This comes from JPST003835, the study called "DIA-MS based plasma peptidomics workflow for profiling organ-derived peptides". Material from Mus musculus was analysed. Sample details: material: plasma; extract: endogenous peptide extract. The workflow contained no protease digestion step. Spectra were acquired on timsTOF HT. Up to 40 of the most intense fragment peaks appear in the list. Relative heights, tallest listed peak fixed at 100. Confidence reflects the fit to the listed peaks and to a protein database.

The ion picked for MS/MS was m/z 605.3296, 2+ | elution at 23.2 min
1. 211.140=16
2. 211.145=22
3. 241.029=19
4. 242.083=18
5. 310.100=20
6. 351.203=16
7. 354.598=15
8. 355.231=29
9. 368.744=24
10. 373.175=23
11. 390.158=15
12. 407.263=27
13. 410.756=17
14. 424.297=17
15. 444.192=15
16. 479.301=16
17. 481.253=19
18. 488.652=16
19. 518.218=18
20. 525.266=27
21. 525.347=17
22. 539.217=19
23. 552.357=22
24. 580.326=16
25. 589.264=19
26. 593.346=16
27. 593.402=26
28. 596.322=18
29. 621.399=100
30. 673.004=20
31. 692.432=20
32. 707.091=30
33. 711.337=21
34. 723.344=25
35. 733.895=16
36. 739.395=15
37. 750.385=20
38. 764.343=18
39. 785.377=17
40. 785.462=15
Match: PIITPVAQENQ (confident)
Formula: C53H88N14O18
Monoisotopic mass: 1208.6401 Da
Matched intensity: 36%
Backbone bonds with an ion: 5 of 10
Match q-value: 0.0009
Source protein: Apolipoprotein E (Apoe, P08226)
Neutral mass: 1208.645 Da
Order not shown by the fragments: P1-I2, I3-T4, P5-V6, E9-Q11
Assignments:
211.145: b2
390.158: y3
407.263: b4-H2O
518.218: y4
525.266: internal PVAQE
589.264: y5
593.402: a6
596.322: prec-H2O++
621.399: b6
692.432: b7
785.377: y7